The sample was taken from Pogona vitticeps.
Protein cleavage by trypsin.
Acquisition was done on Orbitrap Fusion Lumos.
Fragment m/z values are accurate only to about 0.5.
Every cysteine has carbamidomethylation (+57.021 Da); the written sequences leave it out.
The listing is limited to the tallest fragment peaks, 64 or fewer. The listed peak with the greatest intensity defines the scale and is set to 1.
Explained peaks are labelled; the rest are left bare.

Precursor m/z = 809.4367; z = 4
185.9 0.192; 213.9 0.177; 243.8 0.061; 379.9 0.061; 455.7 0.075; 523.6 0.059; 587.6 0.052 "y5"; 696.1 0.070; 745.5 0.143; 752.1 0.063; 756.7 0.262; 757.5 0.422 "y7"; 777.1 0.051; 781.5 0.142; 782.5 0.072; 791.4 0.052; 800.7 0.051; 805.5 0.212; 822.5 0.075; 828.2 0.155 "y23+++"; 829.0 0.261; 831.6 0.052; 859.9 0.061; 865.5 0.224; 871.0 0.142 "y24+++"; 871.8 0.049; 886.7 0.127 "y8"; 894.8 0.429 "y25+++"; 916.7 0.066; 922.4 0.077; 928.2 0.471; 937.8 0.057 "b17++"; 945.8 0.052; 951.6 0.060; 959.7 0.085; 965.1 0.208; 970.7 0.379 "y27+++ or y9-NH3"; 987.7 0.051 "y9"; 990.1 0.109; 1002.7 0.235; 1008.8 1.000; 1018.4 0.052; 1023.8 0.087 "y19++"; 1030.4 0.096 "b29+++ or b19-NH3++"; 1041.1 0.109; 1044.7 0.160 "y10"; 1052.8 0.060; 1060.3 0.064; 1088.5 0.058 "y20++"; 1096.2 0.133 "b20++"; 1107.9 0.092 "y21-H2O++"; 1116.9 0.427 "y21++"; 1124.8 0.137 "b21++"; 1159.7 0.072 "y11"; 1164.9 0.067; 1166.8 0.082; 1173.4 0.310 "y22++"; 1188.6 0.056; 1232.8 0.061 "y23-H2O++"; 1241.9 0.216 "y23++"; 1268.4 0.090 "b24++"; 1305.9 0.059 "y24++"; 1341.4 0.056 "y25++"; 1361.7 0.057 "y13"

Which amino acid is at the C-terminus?
Lysine (K).

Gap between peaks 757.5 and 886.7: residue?
The gap amounts to 129.2; the matching residue is glutamate (E) at residue mass 129.0.

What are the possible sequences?
  LVLEVAQHLGENTVRTIAMDGTEGLVRGQK (99%)

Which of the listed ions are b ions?
b17, b20, b21 and b24.